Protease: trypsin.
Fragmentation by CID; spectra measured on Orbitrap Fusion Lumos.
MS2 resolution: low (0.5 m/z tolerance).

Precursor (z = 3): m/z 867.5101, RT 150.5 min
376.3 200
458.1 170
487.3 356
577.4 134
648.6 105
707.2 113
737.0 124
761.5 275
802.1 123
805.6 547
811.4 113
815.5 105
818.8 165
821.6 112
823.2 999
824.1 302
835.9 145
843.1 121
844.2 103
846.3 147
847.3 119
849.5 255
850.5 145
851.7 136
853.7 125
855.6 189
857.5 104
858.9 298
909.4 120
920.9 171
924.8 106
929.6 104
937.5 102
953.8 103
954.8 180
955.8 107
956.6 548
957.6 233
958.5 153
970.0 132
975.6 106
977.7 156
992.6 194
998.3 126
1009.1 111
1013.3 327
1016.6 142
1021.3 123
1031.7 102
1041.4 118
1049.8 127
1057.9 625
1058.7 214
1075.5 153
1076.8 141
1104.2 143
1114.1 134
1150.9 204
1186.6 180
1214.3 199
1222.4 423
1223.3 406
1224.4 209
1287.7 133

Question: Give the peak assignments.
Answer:
- 487.3: y4
- 577.4: b3
- 648.6: b4 or y10-H2O^2
- 707.2: y11^2
- 761.5: b5
- 823.2: b11^2
- 920.9: y15^2
- 956.6: y9
- 957.6: y9 M+1
- 1057.9: b16^2
- 1075.5: b8
- 1150.9: y19^2
- 1287.7: b10

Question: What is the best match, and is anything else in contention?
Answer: [TMT6plex]-AFEALLSNIVK[TMT6plex]PVASDIQAR - very strong

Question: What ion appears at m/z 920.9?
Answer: The peak at m/z 920.9 belongs to y15^2, i.e. the last 15 residues (LSNIVKPVASDIQAR), charge 2+.

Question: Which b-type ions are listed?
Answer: b3, b5, b8, b10, b11 and b16.

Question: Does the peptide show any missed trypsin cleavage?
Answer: None.